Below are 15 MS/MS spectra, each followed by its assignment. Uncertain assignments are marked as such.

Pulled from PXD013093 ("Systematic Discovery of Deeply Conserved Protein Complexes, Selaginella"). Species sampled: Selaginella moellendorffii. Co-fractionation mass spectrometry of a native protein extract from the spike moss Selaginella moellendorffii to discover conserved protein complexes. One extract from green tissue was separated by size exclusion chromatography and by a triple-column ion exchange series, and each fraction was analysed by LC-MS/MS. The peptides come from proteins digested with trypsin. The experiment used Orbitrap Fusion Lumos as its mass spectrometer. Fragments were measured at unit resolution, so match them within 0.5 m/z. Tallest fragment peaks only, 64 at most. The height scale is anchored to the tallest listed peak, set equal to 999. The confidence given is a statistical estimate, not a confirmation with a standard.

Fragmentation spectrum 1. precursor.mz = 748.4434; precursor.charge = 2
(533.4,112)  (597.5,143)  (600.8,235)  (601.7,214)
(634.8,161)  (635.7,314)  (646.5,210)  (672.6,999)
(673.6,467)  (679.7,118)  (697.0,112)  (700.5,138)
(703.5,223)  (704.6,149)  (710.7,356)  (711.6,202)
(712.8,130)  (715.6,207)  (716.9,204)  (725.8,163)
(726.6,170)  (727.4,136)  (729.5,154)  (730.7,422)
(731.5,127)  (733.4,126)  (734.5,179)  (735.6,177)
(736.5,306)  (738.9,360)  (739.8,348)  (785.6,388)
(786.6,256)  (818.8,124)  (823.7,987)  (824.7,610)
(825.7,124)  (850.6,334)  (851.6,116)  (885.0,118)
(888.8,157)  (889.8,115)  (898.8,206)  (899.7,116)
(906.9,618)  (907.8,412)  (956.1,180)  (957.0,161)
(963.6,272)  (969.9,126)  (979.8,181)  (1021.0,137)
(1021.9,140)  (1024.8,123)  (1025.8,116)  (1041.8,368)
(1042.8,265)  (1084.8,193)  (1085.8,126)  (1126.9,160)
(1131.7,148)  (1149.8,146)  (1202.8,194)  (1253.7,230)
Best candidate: VVVIDALLPEVAEK via the M+1 peak, 40%
Fragment annotation: y6 (672.6), y7 (785.6), y8 (898.8), y9 (969.9), y10 (1084.8), b6 (597.5), b7 (710.7), b8 (823.7), prec-H2O++ (738.9), y6 iso1 (673.6), b7 iso1 (711.6), y7 iso1 (786.6), b8 iso1 (824.7), y8 iso1 (899.7), y10 iso1 (1085.8)

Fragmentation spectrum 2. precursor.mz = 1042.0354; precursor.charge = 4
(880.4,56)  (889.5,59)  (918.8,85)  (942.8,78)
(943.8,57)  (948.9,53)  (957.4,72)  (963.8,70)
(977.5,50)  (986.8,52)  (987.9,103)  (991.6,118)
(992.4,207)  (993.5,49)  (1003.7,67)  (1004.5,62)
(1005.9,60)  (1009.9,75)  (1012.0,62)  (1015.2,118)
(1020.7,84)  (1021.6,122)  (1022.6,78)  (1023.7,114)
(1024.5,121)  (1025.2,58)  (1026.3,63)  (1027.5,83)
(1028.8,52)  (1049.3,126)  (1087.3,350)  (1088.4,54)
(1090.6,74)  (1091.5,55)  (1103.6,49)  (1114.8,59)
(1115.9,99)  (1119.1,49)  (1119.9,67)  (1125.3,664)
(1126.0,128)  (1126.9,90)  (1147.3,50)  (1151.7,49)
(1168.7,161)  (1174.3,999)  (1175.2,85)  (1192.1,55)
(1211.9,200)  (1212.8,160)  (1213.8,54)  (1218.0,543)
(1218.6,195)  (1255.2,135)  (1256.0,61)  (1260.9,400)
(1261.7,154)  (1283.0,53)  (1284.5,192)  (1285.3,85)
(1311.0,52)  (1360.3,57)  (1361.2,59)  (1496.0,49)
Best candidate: no reliable match

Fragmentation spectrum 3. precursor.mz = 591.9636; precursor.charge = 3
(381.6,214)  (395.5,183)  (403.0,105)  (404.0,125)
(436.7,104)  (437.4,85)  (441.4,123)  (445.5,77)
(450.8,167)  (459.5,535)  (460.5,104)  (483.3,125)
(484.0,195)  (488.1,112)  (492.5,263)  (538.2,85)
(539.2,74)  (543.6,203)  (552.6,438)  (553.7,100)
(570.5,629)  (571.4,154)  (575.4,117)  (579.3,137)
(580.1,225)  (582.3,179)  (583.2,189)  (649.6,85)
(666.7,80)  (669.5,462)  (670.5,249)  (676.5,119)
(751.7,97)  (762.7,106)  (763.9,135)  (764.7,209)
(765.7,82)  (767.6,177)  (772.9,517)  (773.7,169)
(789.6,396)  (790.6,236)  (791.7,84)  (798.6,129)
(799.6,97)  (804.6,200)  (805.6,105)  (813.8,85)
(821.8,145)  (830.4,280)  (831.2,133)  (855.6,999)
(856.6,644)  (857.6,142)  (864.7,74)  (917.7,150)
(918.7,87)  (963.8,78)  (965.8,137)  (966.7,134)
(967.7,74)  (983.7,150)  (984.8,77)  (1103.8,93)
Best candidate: LDFHYIQGEVEFFK via the M+2 peak, 95%
Cleavages seen: 10 of 13
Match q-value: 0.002
Fragment annotation: y3 (441.4), y4 (570.5), y5 (669.5), y6 (798.6), y7 (855.6), y8 (983.7), y8++ (492.5), y12++ (772.9), y13++ (830.4), b5 (676.5), b6 (789.6), b6++ (395.5), b7 (917.7), b7++ (459.5), b8++ (488.1), b9 (1103.8), b9++ (552.6), b11++ (666.7), b13++ (813.8), y4 iso1 (571.4), y5 iso1 (670.5), b6 iso1 (790.6), y7 iso1 (856.6), b7 iso1 (918.7), y8 iso1 (984.8)

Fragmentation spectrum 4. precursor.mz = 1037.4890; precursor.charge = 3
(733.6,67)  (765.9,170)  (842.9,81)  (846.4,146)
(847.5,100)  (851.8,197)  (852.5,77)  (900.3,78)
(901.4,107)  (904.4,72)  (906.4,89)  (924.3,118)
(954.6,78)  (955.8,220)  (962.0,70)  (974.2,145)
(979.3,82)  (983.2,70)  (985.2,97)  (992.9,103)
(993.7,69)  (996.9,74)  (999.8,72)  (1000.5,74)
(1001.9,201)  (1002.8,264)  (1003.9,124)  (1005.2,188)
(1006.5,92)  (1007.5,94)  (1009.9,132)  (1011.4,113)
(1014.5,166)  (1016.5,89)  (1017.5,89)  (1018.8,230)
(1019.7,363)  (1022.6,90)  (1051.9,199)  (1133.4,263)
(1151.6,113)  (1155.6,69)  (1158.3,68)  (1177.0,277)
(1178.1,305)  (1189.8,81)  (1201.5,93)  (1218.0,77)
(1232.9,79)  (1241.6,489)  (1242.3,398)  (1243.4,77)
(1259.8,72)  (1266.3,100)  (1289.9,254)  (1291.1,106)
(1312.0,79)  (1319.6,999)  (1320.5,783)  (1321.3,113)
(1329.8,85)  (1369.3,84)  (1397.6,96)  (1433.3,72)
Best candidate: EDAGVGVESYVSDVGDN(+0.98)RPGIGSDNETTLR via the M+1 peak, 60% or EDAGVGVESYVSDVGDNRPGIGSDN(+0.98)ETTLR via the M+1 peak, 25%
From protein: Uncharacterized protein (SELMODRAFT_406475, D8R2H1)
Organism: Selaginella moellendorffii
Fragment annotation, assuming the first: y16++ (851.8), y17++ (901.4), y20++ (1051.9), y21++ (1133.4), y22++ (1177.0), y23++ (1241.6), y25++ (1319.6), y26++ (1369.3), y28++ (1433.3), b10 (1007.5), y19++ or b20++ (1002.8)

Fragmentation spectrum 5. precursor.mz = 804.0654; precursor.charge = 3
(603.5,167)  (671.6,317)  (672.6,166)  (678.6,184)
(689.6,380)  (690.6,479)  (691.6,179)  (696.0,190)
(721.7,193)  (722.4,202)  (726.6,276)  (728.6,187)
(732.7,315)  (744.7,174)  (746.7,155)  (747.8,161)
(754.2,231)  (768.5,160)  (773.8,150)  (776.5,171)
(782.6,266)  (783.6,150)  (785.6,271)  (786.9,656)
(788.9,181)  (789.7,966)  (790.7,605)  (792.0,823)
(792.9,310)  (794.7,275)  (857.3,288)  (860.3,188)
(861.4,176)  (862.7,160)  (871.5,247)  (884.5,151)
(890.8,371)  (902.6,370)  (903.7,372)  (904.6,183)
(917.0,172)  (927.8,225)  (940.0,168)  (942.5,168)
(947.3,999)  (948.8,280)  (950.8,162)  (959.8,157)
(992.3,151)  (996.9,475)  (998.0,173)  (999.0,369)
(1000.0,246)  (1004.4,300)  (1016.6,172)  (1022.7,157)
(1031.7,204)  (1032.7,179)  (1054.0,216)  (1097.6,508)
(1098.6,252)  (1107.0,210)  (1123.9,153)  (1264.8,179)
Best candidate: LAINDYPYAADGLEIWDAIER via the M+2 peak, 60% or LAIDDYPYAADGLEIWDAIER via the M+1 peak, 20% or LAIN(+0.98)DYPYAADGLEIWDAIER via the M+1 peak, 5%
Fragment annotation, assuming the first: y5 (603.5), y6 (789.7), y7 (902.6), y8 (1031.7), y15++ (860.3), y17++ (999.0), b6 (690.6), b8 (950.8), b12 (1264.8), b13++ (689.6), b14++ (754.2), b16++ (903.7), b18++ (996.9), b6 iso1 (691.6), y6 iso1 (790.7)

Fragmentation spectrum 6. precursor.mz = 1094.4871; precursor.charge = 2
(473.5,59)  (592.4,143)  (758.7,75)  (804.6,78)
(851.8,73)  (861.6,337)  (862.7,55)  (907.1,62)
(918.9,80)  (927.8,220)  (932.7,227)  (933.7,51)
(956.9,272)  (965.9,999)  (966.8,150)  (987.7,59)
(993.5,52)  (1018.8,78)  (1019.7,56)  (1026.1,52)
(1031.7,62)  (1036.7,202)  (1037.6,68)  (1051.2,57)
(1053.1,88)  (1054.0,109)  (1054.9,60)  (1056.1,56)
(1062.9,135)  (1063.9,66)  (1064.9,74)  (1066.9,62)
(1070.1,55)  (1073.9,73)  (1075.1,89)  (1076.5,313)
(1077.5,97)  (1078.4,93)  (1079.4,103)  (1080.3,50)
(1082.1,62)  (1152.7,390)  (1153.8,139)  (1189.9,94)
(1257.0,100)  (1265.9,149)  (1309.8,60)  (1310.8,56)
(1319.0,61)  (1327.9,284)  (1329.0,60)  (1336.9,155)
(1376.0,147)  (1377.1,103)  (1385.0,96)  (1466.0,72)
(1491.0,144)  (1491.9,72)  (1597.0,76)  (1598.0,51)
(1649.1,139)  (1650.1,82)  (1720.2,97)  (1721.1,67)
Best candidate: GYNPTW(+3.99)EAIGYAGPDPNSM(+15.99)K, 35%
Fragment annotation: y5 (592.4), y7 (804.6), y8 (861.6), y9 (932.7), y11 (1152.7), y12 (1265.9), y13 (1336.9), y14 (1466.0), y17++ (927.8), b9 (1036.7), b11 (1257.0), b12 (1327.9), b13 (1385.0), b15 (1597.0), y13-H2O (1319.0), y17-H2O++ (918.9), b9-H2O (1018.8), b12-H2O (1309.8), y8 iso1 (862.7), y9 iso1 (933.7), b9 iso1 (1037.6), y11 iso1 (1153.8), b12 iso1 (1329.0), b15 iso1 (1598.0)

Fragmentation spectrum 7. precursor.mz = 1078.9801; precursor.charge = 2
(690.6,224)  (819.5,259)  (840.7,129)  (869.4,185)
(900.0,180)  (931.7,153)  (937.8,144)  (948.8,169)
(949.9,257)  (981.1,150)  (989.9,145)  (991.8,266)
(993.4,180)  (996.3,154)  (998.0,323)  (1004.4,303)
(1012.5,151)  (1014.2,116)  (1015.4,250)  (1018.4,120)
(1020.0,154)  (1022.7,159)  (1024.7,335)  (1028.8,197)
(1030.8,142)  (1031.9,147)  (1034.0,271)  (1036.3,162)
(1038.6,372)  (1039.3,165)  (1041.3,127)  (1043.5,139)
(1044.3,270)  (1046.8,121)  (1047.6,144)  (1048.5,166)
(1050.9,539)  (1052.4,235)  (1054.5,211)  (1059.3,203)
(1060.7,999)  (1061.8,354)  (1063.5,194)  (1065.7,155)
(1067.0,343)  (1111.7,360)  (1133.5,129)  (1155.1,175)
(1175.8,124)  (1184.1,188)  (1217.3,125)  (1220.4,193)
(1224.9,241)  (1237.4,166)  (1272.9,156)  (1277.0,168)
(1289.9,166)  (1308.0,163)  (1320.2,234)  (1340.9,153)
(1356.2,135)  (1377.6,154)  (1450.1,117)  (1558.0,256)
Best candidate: LQQTEDW(+31.99)LYEEGEDEIK, 35%
Fragment annotation: y6 (690.6), y7 (819.5), y9 (1111.7), y10 (1224.9), y16++ (1022.7), b8 (1046.8)

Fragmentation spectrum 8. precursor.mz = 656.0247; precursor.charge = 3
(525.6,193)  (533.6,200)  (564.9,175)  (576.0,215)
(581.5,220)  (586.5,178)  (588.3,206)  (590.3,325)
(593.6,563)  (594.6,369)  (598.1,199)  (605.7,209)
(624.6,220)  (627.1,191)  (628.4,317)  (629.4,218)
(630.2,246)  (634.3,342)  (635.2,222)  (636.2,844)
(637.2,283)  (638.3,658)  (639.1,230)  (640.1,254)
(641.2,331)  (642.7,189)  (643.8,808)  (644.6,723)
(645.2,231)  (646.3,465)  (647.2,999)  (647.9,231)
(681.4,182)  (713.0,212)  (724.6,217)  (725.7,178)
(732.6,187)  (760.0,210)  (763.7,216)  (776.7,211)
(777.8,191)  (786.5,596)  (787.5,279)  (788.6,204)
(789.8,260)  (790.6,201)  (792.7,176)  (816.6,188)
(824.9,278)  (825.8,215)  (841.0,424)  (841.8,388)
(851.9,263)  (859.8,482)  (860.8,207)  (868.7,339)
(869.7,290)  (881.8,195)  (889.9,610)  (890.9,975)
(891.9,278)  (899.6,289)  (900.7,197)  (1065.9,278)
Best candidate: LAVEQSKPVLIEAM(+15.99)TYR via the M+2 peak, 95%
Cleavages seen: 8 of 16
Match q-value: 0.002
Fragment annotation: y4 (586.5), y6 (786.5), y7 (899.6), y13++ (776.7), y14++ (841.0), y15++ (890.9), b6 (628.4), b10++ (533.6), b11++ (590.3), b14++ (763.7), y6 iso1 (787.5), y7 iso1 (900.7)

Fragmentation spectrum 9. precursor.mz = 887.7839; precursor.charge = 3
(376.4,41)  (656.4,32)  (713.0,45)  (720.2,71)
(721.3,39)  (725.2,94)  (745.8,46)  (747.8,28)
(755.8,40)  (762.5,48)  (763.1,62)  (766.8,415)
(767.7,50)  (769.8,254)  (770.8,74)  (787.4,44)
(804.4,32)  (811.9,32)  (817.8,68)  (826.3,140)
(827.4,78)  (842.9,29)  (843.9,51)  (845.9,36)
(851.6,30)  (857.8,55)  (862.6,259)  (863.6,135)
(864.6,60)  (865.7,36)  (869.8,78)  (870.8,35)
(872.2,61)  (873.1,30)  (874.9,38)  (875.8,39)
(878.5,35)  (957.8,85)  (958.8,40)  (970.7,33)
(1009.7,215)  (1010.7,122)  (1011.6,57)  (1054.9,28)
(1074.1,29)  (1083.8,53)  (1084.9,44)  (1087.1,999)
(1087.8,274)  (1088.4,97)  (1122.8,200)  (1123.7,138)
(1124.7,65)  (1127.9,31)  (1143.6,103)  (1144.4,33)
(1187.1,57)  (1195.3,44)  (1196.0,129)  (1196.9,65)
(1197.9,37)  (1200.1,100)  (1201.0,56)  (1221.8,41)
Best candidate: FEIDTHNIIINQVLFPEEASDSK via the M+2 peak, 40% or FEIDTHNIIIN(+0.98)QVLFPEEASDSK via the M+1 peak, 20%
The 1 Da shift has two readings: isotope or deamidation.
Fragment annotation, assuming the first: y8 (862.6), y9 (1009.7), y10 (1122.8), y11 (1221.8), y15++ (845.9), b7 (857.8), b8 (970.7), b9 (1083.8), b12++ (720.2), b13++ (769.8), b14++ (826.3), y8 iso1 (863.6), y9 iso1 (1010.7), b9 iso1 (1084.9), y10 iso1 (1123.7)

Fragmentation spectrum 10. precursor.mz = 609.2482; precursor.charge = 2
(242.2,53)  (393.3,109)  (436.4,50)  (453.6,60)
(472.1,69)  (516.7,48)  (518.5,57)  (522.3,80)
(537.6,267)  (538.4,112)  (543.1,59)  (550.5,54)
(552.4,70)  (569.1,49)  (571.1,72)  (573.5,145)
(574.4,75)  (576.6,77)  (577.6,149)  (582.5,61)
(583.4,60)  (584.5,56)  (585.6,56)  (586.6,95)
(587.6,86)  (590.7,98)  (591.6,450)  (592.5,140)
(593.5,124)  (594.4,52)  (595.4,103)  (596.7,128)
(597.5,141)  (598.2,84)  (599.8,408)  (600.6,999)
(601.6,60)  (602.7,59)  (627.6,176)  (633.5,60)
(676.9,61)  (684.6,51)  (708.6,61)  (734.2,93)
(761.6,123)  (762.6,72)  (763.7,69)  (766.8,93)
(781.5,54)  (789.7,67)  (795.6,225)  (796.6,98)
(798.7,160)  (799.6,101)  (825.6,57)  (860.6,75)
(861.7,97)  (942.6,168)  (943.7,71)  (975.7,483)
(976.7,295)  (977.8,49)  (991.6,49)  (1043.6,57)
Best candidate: GW(+31.99)M(+15.99)SDAEFAR, 90%
Mass error: -0.0 ppm
Cleavages seen: 6 of 9
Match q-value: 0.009
From protein: Lipoxygenase (LOX6, D8SDE9)
Organism: Selaginella moellendorffii
Fragment annotation: y3 (393.3), y4 (522.3), y6 (708.6), y7 (795.6), y8 (942.6), y8++ (472.1), b7 (825.6), b9 (1043.6), prec-H2O++ (600.6), y7 iso1 (796.6), y8 iso1 (943.7)

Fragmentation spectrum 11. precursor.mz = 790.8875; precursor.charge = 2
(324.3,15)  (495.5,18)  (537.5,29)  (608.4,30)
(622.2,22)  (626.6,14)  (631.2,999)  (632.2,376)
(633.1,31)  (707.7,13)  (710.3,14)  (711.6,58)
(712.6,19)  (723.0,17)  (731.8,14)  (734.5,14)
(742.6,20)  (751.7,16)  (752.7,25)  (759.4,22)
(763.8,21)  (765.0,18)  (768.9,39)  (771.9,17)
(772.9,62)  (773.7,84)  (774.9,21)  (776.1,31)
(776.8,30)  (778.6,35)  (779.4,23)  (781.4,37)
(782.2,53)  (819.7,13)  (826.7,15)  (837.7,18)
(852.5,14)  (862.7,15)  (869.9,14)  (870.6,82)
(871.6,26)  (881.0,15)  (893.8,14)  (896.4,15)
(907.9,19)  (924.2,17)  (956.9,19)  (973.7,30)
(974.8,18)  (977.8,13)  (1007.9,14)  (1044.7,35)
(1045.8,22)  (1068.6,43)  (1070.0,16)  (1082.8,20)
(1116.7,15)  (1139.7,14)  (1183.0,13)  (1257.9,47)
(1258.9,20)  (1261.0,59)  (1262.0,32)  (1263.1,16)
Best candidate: unknown

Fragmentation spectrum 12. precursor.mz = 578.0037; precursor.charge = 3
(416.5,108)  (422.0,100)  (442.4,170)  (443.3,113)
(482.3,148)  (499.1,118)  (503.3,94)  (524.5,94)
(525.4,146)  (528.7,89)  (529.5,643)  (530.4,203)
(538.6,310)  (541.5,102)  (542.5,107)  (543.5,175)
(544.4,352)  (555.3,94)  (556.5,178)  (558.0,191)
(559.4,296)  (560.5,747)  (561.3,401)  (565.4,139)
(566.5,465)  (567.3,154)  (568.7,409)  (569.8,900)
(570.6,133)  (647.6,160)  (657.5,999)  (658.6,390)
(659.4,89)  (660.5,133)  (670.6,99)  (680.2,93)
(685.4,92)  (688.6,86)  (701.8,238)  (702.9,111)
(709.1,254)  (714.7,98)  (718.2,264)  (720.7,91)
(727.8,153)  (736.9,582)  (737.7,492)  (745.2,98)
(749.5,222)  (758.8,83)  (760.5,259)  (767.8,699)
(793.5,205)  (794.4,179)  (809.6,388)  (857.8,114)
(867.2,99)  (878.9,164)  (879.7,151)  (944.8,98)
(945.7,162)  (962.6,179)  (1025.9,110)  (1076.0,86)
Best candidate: FLSEGLLDSLLNVAIK, 60%
Fragment annotation: y5 (544.4), y6 (657.5), y8 (857.8), y10++ (543.5), b7 (760.5), b9 (962.6), b10++ (538.6), b10-H2O++ (529.5), b14++ or y14++ (736.9), y6 iso1 (658.6)

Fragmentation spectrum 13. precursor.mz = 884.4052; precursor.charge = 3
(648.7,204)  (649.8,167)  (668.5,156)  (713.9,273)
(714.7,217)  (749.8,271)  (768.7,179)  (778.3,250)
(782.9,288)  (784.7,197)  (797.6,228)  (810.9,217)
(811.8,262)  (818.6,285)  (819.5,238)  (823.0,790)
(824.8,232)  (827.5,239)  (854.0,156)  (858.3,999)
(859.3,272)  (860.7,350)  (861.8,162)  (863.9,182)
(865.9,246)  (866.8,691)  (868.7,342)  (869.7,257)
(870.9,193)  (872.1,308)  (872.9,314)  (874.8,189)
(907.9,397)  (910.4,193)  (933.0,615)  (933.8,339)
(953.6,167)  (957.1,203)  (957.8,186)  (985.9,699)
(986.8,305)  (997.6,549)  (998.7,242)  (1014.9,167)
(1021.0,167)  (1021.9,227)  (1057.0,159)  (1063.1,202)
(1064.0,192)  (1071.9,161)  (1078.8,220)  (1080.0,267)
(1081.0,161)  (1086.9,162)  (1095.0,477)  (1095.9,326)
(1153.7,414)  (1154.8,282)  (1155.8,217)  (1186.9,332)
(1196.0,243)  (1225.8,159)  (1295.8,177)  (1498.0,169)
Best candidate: FLSEFEAEMASALAGVEAEM(+15.99)ESGTK via the M+1 peak, 80%
Fragment annotation: y6 (668.5), y7 (797.6), y8 (868.7), y9 (997.6), y11 (1153.7), y23++ (1196.0), b7 (824.8), b8 (953.6), b13++ (713.9), b14 (1498.0), b14++ (749.8), b15++ (778.3), b16++ (827.5), b12-H2O++ (648.7), y9 iso1 (998.7), y11 iso1 (1154.8)

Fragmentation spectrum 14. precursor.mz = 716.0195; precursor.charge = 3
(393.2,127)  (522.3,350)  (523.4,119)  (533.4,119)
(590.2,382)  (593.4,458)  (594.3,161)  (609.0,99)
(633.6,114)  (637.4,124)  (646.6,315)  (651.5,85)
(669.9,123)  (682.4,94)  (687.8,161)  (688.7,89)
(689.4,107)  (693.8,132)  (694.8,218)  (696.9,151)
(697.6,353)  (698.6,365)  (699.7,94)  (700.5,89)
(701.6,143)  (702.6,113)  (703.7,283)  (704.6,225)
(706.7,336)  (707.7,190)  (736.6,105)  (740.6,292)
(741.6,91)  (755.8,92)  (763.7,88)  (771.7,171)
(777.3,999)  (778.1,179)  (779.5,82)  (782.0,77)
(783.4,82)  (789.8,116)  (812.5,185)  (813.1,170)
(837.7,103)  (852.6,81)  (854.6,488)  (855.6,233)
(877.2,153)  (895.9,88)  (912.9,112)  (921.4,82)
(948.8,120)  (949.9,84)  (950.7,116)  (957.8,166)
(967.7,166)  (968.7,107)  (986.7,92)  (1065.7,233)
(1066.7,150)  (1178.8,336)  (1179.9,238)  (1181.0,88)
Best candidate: MTYLQVEEAILNFAEAM(+15.99)R via the M+1 peak, 98%
Cleavages seen: 10 of 17
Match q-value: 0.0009
Fragment annotation: y3 (393.2), y4 (522.3), y5 (593.4), y6 (740.6), y7 (854.6), y8 (967.7), b5 (637.4), b6 (736.6), b9 (1065.7), b9++ (533.4), b10 (1178.8), b10++ (590.2), b11++ (646.6), b12++ (703.7), b13++ (777.3), b14++ (812.5), b15++ (877.2), b16++ (912.9), y4 iso1 (523.4), y5 iso1 (594.3), y6 iso1 (741.6), y7 iso1 (855.6), y8 iso1 (968.7), b9 iso1 (1066.7), b10 iso1 (1179.9)

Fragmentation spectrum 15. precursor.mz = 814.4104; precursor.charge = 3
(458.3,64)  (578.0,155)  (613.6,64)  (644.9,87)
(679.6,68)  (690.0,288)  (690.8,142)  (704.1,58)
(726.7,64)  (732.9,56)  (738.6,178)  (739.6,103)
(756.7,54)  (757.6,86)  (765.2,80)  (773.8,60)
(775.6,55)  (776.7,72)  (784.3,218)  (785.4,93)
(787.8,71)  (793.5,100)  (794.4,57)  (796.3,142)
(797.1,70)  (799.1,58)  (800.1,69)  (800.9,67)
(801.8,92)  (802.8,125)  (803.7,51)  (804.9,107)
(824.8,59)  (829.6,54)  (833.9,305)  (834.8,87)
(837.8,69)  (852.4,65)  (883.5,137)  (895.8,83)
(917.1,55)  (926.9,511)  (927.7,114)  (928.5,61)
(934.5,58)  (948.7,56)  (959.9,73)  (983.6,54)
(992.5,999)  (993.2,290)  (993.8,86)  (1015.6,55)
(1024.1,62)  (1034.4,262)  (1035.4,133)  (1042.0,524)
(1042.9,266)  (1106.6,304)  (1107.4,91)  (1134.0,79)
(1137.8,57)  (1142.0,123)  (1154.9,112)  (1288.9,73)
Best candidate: TGAEVMSVVN(+0.98)EDENKVFGIVFR, 70% or TGAEVMSVVNEDEN(+0.98)KVFGIVFR, 20%
From protein: Peptidase M16C associated domain-containing protein (SELMODRAFT_419272, D8S8E0)
Organism: Selaginella moellendorffii
Fragment annotation, assuming the first: y13++ (784.3), y14++ (833.9), y15++ (883.5), y16++ (926.9), y17++ (992.5), y18++ (1042.0), y19++ (1106.6), y20++ (1142.0), b5 (458.3), b15++ (802.8), b16++ (852.4), y6 or b14++ (738.6)